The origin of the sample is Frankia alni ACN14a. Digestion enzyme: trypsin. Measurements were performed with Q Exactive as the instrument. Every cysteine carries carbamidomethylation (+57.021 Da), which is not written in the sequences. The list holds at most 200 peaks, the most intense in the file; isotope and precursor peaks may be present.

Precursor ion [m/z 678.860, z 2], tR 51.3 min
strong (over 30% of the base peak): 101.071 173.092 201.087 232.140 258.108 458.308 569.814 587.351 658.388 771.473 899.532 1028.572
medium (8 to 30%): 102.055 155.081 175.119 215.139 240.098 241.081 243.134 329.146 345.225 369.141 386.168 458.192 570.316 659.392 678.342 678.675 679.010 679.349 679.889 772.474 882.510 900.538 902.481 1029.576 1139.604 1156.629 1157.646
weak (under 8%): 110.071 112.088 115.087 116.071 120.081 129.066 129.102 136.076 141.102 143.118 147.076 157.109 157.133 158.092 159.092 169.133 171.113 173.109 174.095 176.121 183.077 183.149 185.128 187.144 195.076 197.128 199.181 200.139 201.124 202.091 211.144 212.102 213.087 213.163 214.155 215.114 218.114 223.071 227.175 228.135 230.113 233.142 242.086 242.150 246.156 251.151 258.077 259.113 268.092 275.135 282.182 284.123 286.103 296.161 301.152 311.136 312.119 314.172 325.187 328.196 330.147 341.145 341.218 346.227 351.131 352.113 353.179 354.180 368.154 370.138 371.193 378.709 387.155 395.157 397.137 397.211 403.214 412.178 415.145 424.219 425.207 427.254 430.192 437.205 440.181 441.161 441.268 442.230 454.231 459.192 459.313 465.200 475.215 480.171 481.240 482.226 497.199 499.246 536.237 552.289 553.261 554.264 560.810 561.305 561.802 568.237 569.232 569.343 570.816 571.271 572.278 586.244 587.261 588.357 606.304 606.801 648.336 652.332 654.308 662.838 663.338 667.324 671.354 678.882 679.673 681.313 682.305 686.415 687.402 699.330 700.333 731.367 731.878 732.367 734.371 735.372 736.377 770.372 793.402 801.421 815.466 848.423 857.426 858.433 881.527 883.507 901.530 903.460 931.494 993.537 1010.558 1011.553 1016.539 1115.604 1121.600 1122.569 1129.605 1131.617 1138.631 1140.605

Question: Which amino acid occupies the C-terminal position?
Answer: R = arginine.

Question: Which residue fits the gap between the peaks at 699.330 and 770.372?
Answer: The spacing of 71.042 matches alanine (A), whose residue mass is 71.037.

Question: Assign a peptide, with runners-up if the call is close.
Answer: AEQEQLAELLGR (0.99)

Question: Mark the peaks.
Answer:
| m/z | ion |
|---|---|
| 101.071 | Q immonium |
| 102.055 | E immonium |
| 112.088 | R-NH3 immonium |
| 143.118 | LG-CO internal |
| 157.109 | y1-H2O |
| 157.133 | LA-CO internal |
| 158.092 | y1-NH3 |
| 171.113 | LG internal |
| 173.092 | a2 |
| 174.095 | a2 iso1 |
| 175.119 | y1 |
| 176.121 | y1 iso1 |
| 183.077 | b2-H2O |
| 185.128 | LA internal |
| 199.181 | LL-CO internal |
| 201.087 | b2 |
| 202.091 | b2 iso1 |
| 214.155 | QL-CO internal |
| 215.114 | y2-NH3 |
| 215.139 | EL-CO internal |
| 227.175 | LL internal |
| 230.113 | EQ-CO internal |
| 232.140 | y2 |
| 233.142 | y2 iso1 |
| 240.098 | EQ-H2O internal |
| 242.150 | QL internal |
| 243.134 | EL internal |
| 258.108 | EQ internal |
| 259.113 | EQ internal iso1 |
| 296.161 | LAE-H2O internal |
| 301.152 | a3 |
| 311.136 | b3-H2O |
| 312.119 | b3-NH3 |
| 314.172 | LAE internal |
| 328.196 | y3-NH3 |
| 329.146 | b3 |
| 330.147 | b3 iso1 |
| 345.225 | y3 |
| 346.227 | y3 iso1 |
| 353.179 | EQL-H2O internal |
| 354.180 | EQL-H2O internal iso1 |
| 368.154 | QEQ-H2O internal |
| 371.193 | EQL internal |
| 386.168 | QEQ internal |
| 427.254 | LAEL internal |
| 430.192 | a4 |
| 440.181 | b4-H2O |
| 441.161 | b4-NH3 |
| 441.268 | y8-H2O++ |
| 442.230 | EQLA internal |
| 458.192 | b4 |
| 458.308 | y4 |
| 459.192 | b4 iso1 |
| 459.313 | y4 iso1 |
| 568.237 | b5-H2O |
| 569.343 | y5-H2O |
| 569.814 | y10-H2O++ |
| 570.316 | y10-H2O++ iso1 |
| 570.816 | y10-H2O++ iso2 |
| 586.244 | b5 |
| 587.351 | y5 |
| 588.357 | y5 iso1 |
| 658.388 | y6 |
| 659.392 | y6 iso1 |
| 682.305 | b6-NH3 |
| 699.330 | b6 |
| 700.333 | b6 iso1 |
| 770.372 | b7 |
| 771.473 | y7 |
| 772.474 | y7 iso1 |
| 881.527 | y8-H2O |
| 882.510 | y8-NH3 |
| 883.507 | y8-NH3 iso1 |
| 899.532 | y8 |
| 900.538 | y8 iso1 |
| 1010.558 | y9-H2O |
| 1011.553 | y9-H2O iso1 |
| 1028.572 | y9 |
| 1029.576 | y9 iso1 |
| 1138.631 | y10-H2O |
| 1139.604 | y10-NH3 |
| 1140.605 | y10-NH3 iso1 |
| 1156.629 | y10 |

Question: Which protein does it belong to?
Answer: MarR-family transcriptional regulator (FRAAL6084, Q0RCW6), residues 144 to 155.

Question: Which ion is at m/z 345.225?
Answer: m/z 345.225 corresponds to y3, i.e. the last 3 residues (LGR), charge 1+.

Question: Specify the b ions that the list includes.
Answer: b2, b3, b4, b5, b6 and b7.

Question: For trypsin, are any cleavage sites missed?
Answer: No site was missed.